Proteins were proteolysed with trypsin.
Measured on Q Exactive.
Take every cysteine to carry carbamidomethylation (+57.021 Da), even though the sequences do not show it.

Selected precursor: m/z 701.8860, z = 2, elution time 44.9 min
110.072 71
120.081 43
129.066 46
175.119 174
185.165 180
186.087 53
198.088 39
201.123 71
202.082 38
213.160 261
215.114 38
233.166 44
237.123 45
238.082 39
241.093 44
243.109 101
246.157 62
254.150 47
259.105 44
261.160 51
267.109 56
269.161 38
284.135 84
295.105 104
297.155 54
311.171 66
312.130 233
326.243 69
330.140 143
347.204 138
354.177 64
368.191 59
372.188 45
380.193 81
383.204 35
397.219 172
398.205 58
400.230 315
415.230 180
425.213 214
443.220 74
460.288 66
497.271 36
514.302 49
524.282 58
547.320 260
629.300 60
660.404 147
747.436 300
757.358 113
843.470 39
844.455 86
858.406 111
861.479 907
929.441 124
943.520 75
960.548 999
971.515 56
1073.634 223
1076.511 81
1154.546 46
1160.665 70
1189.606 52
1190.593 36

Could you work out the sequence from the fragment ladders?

Charge 2+ and m/z 701.8860 put the neutral mass of the precursor at 1401.757 Da.

The y ladder begins at 19.018 (water plus a proton) and is read from the C-terminus:
y1 175.119: +156.101 = R
y2 246.157: +71.038 = A
y3 347.204: +101.047 = T
y4 460.288: +113.084 = L/I
y5 547.320: +87.032 = S
y6 660.404: +113.084 = L/I
y7 747.436: +87.032 = S
y8 861.479: +114.043 = N
y9 960.548: +99.069 = V
y10 1073.634: +113.086 = L/I
y11 1160.665: +87.031 = S
Difference between MH+ and the last y ion: 242.10 = possibly N + Q (order not shown)

For the b series, read from the N-terminus and start from a proton (1.007):
b ion 129.066: +128.059 = possibly Q, or A + G (order not shown)
b ion 186.087: +57.021 = G
b ion 243.109: +57.022 = G
b ion 330.140: +87.031 = S

Sequence with mass gaps: {128.059}GGSLVNSLSLTAR. Any L could be I.

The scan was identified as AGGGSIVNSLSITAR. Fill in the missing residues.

128.059: AG, 128.059 by calculation
Total: 1401.758 Da calculated, 1401.757 Da from the precursor.

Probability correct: 99%
Fragment ions:
129.066 b2
175.119 y1
185.165 int IV-CO
186.087 b3
201.123 int SI
202.082 int NS
213.160 int IV
215.114 a4
243.109 b4
246.157 y2
259.105 int GGGS
312.130 b5-H2O
330.140 b5
347.204 y3
425.213 b6-H2O
460.288 y4
524.282 b7-H2O
547.320 y5
660.404 y6
747.436 y7
843.470 y8-H2O
844.455 y8-NH3
861.479 y8
943.520 y9-NH3
960.548 y9
1073.634 y10
1160.665 y11